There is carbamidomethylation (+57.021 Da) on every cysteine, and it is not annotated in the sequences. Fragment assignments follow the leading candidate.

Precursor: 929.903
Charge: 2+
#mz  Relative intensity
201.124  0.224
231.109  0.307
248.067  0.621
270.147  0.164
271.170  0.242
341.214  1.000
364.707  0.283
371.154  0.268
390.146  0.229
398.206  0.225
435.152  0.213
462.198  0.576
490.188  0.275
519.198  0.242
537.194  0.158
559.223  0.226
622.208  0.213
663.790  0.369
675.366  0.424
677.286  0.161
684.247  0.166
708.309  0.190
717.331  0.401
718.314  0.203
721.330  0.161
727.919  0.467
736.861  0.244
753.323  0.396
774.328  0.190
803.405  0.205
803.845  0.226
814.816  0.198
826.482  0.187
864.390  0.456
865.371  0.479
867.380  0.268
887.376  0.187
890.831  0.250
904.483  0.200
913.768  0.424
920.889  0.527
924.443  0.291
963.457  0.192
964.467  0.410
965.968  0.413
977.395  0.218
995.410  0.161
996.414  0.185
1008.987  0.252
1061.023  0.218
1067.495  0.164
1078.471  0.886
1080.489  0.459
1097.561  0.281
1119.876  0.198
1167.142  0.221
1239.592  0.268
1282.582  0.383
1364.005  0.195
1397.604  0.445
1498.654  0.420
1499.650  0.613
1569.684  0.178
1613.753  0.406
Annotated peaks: {"341.214": "y3", "717.331": "y6", "864.390": "y7", "963.457": "y8", "1078.471": "y9", "1282.582": "y11", "1397.604": "y12", "1498.654": "y13", "248.067": "b2", "462.198": "b4", "995.410": "b9", "559.223": "b5-H2O", "977.395": "b9-H2O", "920.889": "prec-H2O 2+", "435.152": "int. N[Deamidated]GFD", "996.414": "b9 iso1", "1499.650": "y13 iso1"}
Hits:
1. SCLTN[Deamidated]GFDVFECSPPK (confident)
PTMs: deamidation on N5; Cleavages seen: 9 of 15; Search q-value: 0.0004; Protein's organism: Mus musculus; Measured neutral mass: 1857.791 Da; Stretches of unproven order: S1-C2, G6-F7, E11-S13, P14-K16

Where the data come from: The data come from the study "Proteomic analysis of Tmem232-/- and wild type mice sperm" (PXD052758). The sample material stems from Mus musculus. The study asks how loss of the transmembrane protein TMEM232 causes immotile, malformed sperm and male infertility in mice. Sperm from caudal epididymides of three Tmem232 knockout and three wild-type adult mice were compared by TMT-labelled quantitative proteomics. The digesting enzyme was trypsin. Mass spectrometer used: timsTOF Pro. Fragment m/z values are singly charged equivalents where a charge could be assigned, and as recorded otherwise.